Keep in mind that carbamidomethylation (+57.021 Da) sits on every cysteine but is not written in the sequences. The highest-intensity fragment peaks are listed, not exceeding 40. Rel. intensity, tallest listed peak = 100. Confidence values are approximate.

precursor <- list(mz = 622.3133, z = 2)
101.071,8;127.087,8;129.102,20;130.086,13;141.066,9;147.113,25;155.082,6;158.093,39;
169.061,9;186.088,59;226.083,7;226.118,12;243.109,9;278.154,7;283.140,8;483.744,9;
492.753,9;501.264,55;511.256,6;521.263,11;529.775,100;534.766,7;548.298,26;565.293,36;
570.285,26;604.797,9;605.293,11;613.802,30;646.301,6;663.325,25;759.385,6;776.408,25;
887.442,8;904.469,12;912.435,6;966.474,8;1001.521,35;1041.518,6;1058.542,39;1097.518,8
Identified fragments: 147.113 -> y1 +K, 278.154 -> y2 +M, 548.298 -> y4 +RN, 663.325 -> y5 +D, 776.408 -> y6 +I, 904.469 -> y7 +Q, 1001.521 -> y8 +P, 501.264 -> y8^2+, 1058.542 -> y9 +G, 529.775 -> y9^2+, 565.293 -> y10^2+ +A, 186.088 -> b2 +NA, 243.109 -> b3 +G, 966.474 -> b9, 483.744 -> b9^2+, 1097.518 -> b10 +M, 129.102 -> y1-H2O, 130.086 -> y1-NH3, 646.301 -> y5-NH3, 759.385 -> y6-NH3, 887.442 -> y7-NH3, 492.753 -> y8-NH3^2+, 1041.518 -> y9-NH3, 521.263 -> y9-NH3^2+, 169.061 -> b2-NH3, 226.083 -> b3-NH3, 158.093 -> a2, 613.802 -> parent-NH3^2+, 127.087 -> int GP-CO, 155.082 -> int GP, 226.118 -> int PQ, 283.140 -> int GPQ, 101.071 -> Imm-Q
Best hit: NAGPQIDRNMK (0.99)
Modifications: none
Chemical formula: C50H86N18O17S
Mass error: -1.5 ppm
Cleavages seen: 9 of 10
Protein match: Glycogen debranching enzyme (AGL, P35573)
Species: Homo sapiens
Neutral mass: 1242.612 Da
Order not fixed by the main ion series: R8-N9

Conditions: Origin (species): Homo sapiens. Digestion was done with trypsin. Fragmentation was carried out by HCD.